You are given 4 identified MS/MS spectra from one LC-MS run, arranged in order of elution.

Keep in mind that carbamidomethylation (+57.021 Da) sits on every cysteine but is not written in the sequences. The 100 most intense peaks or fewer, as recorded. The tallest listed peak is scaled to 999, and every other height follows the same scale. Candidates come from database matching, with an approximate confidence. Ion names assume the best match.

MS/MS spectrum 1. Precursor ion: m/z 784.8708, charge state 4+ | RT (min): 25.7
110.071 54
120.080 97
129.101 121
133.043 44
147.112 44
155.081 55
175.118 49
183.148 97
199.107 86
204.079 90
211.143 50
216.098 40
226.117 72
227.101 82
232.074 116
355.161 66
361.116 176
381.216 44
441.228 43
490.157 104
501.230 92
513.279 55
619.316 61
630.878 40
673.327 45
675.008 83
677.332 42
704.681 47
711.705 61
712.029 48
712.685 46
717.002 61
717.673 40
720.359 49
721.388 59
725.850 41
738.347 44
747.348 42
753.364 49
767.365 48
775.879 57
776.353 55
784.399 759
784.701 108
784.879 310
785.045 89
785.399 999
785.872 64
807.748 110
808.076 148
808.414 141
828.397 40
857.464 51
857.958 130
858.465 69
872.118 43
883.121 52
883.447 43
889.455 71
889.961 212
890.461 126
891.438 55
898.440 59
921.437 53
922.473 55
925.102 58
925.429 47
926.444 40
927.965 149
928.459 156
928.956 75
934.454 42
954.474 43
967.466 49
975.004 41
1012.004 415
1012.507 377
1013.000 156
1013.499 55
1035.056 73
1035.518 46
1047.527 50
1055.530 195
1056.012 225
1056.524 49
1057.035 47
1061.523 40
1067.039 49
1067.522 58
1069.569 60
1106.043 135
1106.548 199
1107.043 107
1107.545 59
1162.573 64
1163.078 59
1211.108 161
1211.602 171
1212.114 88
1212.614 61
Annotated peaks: 175.118 [y1 +R], 513.279 [y5], 927.965 [y16^2], 1012.004 [y18^2 +PA], 675.008 [y18^3], 1055.530 [y19^2 +S], 1106.043 [y20^2 +T], 1162.573 [y21^2 +L], 1211.108 [y22^2 +P], 807.748 [y22^3], 883.121 [y24^3 +PE], 232.074 [b2 +CA], 361.116 [b3 +E], 490.157 [b4 +E], 738.347 [y13-NH3^2], 954.474 [y17-H2O^2], 133.043 [a1], 204.079 [a2], 110.071 [immonium H], 808.076 [y22^3 isotope], 808.414 [y22^3 2nd isotope], 928.459 [y16^2 isotope], 928.956 [y16^2 2nd isotope], 1012.507 [y18^2 isotope], 1013.000 [y18^2 2nd isotope], 1013.499 [y18^2 3rd isotope], 1106.548 [y20^2 isotope], 1107.043 [y20^2 2nd isotope], 1107.545 [y20^2 3rd isotope], 1163.078 [y21^2 isotope], 1211.602 [y22^2 isotope], 1212.114 [y22^2 2nd isotope], 1212.614 [y22^2 3rd isotope]
Sequence: CAEEPEPLTSPAPQHQRGVLEHCPGSPR
Conf.: 0.90
Calculated monoisotopic mass: 3135.4615 Da; Intensity explained: 39%; Cleavages seen: 11 of 27; Order taken from the database: C1-A2, P5-E6, P11-A12, P13-C23, P24-P27

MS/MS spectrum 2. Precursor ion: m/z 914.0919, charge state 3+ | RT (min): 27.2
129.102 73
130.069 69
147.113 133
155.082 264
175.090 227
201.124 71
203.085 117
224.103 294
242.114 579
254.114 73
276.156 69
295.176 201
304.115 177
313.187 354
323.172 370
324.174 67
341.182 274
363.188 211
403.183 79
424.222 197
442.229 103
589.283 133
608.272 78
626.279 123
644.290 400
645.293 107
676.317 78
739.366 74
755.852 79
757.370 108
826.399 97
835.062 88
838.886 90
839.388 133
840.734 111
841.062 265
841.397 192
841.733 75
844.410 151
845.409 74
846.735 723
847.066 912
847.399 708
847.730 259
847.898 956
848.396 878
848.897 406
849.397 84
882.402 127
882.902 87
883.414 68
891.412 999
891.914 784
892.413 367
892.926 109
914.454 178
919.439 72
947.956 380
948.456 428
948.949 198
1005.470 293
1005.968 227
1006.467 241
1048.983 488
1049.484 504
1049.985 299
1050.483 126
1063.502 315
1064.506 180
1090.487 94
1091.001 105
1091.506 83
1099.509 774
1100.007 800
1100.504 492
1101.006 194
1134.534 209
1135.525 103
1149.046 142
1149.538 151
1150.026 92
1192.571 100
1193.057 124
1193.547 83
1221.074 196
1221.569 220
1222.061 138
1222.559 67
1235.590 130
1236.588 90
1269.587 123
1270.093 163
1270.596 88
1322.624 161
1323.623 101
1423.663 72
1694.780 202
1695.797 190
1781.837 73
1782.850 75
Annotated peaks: 147.113 [y1 +K], 276.156 [y2 +E], 363.188 [y3 +S], 589.283 [y5 +PE], 676.317 [y6 +S], 919.439 [y8 +SR], 1063.502 [y10 +GS], 1134.534 [y11 +A], 1235.590 [y12 +T], 1322.624 [y13 +S], 1423.663 [y14 +T], 755.852 [y15^2 +S], 1694.780 [y17 +PS], 847.898 [y17^2], 1781.837 [y18 +S], 891.412 [y18^2], 947.956 [y19^2 +I], 1005.470 [y20^2 +D], 1048.983 [y21^2 +S], 1099.509 [y22^2 +T], 1149.046 [y23^2 +V], 1192.571 [y24^2 +S], 1221.074 [y25^2 +G], 1269.587 [y26^2 +P], 846.735 [y26^3], 203.085 [b2 +MA], 129.102 [y1-H2O], 130.069 [y2-NH3^2], 838.886 [y17-H2O^2], 839.388 [y17-NH3^2], 882.402 [y18-H2O^2], 1090.487 [y22-H2O^2], 175.090 [a2], 155.082 [internal PG], 201.124 [internal VT], 224.103 [internal PGS-H2O], 242.114 [internal PGS], 304.115 [internal TSD], 341.182 [internal PGSV], 403.183 [internal VTSD], 442.229 [internal PGSVT], 847.066 [y26^3 isotope], 847.399 [y26^3 2nd isotope], 847.730 [y26^3 3rd isotope], 848.396 [y17^2 isotope], 848.897 [y17^2 2nd isotope], 849.397 [y17^2 3rd isotope], 882.902 [y18-H2O^2 isotope], 891.914 [y18^2 isotope], 892.413 [y18^2 2nd isotope], 948.456 [y19^2 isotope], 1005.968 [y20^2 isotope], 1006.467 [y20^2 2nd isotope], 1049.484 [y21^2 isotope], 1049.985 [y21^2 2nd isotope], 1050.483 [y21^2 3rd isotope], 1064.506 [y10 isotope], 1100.007 [y22^2 isotope], 1100.504 [y22^2 2nd isotope], 1101.006 [y22^2 3rd isotope], 1149.538 [y23^2 isotope], 1221.569 [y25^2 isotope], 1222.061 [y25^2 2nd isotope], 1222.559 [y25^2 3rd isotope], 1236.588 [y12 isotope], 1270.093 [y26^2 isotope], 1270.596 [y26^2 2nd isotope], 1323.623 [y13 isotope], 1695.797 [y17 isotope], 1782.850 [y18 isotope]
Sequence: MAPGSVTSDISPSSTSTAGSSRSPESEK
Conf.: 0.99
Calculated monoisotopic mass: 2739.2505 Da; Intensity explained: 81%; Cleavages seen: 22 of 27; Order taken from the database: M1-A2, P12-S13, G19-S20, S21-R22, P24-E25

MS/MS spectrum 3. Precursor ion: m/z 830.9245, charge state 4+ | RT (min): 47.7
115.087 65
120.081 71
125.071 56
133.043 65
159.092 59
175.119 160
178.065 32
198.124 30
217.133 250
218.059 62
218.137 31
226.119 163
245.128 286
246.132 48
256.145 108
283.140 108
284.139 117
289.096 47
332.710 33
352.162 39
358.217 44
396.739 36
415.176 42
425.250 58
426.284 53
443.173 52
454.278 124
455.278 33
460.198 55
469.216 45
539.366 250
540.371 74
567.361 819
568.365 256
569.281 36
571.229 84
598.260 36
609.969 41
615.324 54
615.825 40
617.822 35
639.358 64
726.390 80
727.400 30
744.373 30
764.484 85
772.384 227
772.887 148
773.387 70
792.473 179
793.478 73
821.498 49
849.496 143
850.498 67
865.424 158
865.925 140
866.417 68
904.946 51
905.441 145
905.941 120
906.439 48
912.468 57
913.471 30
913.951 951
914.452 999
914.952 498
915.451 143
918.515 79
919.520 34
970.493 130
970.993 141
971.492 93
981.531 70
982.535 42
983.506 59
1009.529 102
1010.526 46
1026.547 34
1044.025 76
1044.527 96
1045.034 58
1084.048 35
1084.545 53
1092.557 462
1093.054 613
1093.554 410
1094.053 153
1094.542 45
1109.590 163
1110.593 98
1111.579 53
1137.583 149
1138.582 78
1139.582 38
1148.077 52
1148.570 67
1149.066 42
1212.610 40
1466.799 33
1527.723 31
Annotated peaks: 175.119 [y1 +R], 615.324 [y10^2], 772.384 [y13^2 +GQE], 865.424 [y14^2 +W], 913.951 [y15^2 +P], 970.493 [y16^2 +L], 1044.025 [y17^2 +F], 1092.557 [y18^2 +P], 454.278 [b4], 567.361 [b5 +L], 332.710 [b6^2 +P], 792.473 [b7 +Q], 396.739 [b7^2], 849.496 [b8 +G], 425.250 [b8^2], 1009.529 [b9 +C], 1137.583 [b10 +Q], 617.822 [b11^2 +P], 639.358 [y5-NH3], 726.390 [y6-NH3], 912.468 [y7-NH3], 983.506 [y8-NH3], 1212.610 [y10-NH3], 904.946 [y15-H2O^2], 905.441 [y15-NH3^2], 1084.048 [y18-NH3^2], 1148.077 [y19-NH3^2], 426.284 [a4], 539.366 [a5], 821.498 [a8], 981.531 [a9], 1109.590 [a10], 198.124 [internal PQ-CO], 217.133 [internal PF-CO], 218.059 [internal GC], 226.119 [internal PQ], 245.128 [internal PF], 256.145 [internal PW-CO], 283.140 [internal PQG], 284.139 [internal PW], 289.096 [internal CQ], 443.173 [internal PQGC], 571.229 [internal PQGCQ], 598.260 [internal PWGQE], 120.081 [immonium F], 133.043 [immonium C(cam)], 159.092 [immonium W], 218.137 [internal PF-CO isotope], 246.132 [internal PF isotope], 455.278 [b4 isotope], 540.371 [a5 isotope], 568.365 [b5 isotope], 615.825 [y10^2 isotope], 772.887 [y13^2 isotope], 773.387 [y13^2 2nd isotope], 793.478 [b7 isotope], 850.498 [b8 isotope], 865.925 [y14^2 isotope], 905.941 [y15-NH3^2 isotope], 906.439 [y15-NH3^2 2nd isotope], 913.471 [y7-NH3 isotope], 914.452 [y15^2 isotope], 914.952 [y15^2 2nd isotope], 915.451 [y15^2 3rd isotope], 970.993 [y16^2 isotope], 971.492 [y16^2 2nd isotope], 982.535 [a9 isotope], 1010.526 [b9 isotope], 1044.527 [y17^2 isotope], 1045.034 [y17^2 2nd isotope], 1084.545 [y18-NH3^2 isotope], 1093.054 [y18^2 isotope], 1093.554 [y18^2 2nd isotope], 1094.053 [y18^2 3rd isotope], 1110.593 [a10 isotope], 1138.582 [b10 isotope], 1139.582 [b10 2nd isotope], 1148.570 [y19-NH3^2 isotope], 1149.066 [y19-NH3^2 2nd isotope]
Sequence: RPSLLPQGCQPFLPWGQETQAWSPVRER
Conf.: 0.99
Calculated monoisotopic mass: 3319.6673 Da; Intensity explained: 92%; Cleavages seen: 14 of 27; Order taken from the database: R1-L4, G16-E18, T19-E27

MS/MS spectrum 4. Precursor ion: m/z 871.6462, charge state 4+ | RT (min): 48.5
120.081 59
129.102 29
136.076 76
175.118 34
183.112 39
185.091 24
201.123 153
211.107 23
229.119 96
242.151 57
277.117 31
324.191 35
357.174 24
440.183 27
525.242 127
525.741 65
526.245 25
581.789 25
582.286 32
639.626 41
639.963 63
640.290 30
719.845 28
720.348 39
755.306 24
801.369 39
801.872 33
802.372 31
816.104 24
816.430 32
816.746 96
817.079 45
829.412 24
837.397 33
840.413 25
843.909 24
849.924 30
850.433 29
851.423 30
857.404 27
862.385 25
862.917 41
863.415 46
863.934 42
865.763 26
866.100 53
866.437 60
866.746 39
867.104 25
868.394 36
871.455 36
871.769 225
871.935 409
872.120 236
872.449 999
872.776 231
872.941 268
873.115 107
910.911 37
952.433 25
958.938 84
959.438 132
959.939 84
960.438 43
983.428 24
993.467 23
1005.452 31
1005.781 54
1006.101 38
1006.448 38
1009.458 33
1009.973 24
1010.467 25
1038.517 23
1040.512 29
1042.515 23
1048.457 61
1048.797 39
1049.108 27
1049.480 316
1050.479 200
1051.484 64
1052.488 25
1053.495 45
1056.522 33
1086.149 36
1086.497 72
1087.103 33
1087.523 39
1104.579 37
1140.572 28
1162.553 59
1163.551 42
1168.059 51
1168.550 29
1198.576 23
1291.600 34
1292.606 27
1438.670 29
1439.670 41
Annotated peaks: 175.118 [y1 +R], 837.397 [y6], 952.433 [y7 +D], 1049.480 [y8 +P], 525.242 [y8^2], 1162.553 [y9 +L], 581.789 [y9^2], 1291.600 [y10 +E], 1438.670 [y11 +F], 719.845 [y11^2], 801.369 [y12^2 +Y], 958.938 [y15^2 +PSM], 639.626 [y15^3], 1009.458 [y16^2 +T], 1005.452 [y24^3], 229.119 [b2 +EV], 1056.522 [b9], 211.107 [b2-H2O], 324.191 [b3-H2O], 1038.517 [b9-H2O], 201.123 [a2], 185.091 [internal PS], 242.151 [internal LQ], 277.117 [internal FE], 357.174 [internal LQD], 440.183 [internal YFE], 755.306 [internal PSMYFE], 120.081 [immonium F], 136.076 [immonium Y], 525.741 [y8^2 isotope], 526.245 [y8^2 2nd isotope], 582.286 [y9^2 isotope], 639.963 [y15^3 isotope], 720.348 [y11^2 isotope], 801.872 [y12^2 isotope], 802.372 [y12^2 2nd isotope], 959.438 [y15^2 isotope], 959.939 [y15^2 2nd isotope], 960.438 [y15^2 3rd isotope], 1005.781 [y24^3 isotope], 1050.479 [y8 isotope], 1051.484 [y8 2nd isotope], 1052.488 [y8 3rd isotope], 1163.551 [y9 isotope], 1292.606 [y10 isotope], 1439.670 [y11 isotope]
Sequence: EVLQDSLDRCYSTPSMYFELPDSFQHYR
Conf.: 0.99
Calculated monoisotopic mass: 3482.5547 Da; Intensity explained: 39%; Cleavages seen: 13 of 27; Order taken from the database: E1-V2, L3-Q4, D5-R9, C10-S12, P14-M16, S23-Y27

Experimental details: The sample: run type: standard. Which fragmentation method? HCD. Origin: chemical peptide synthesis.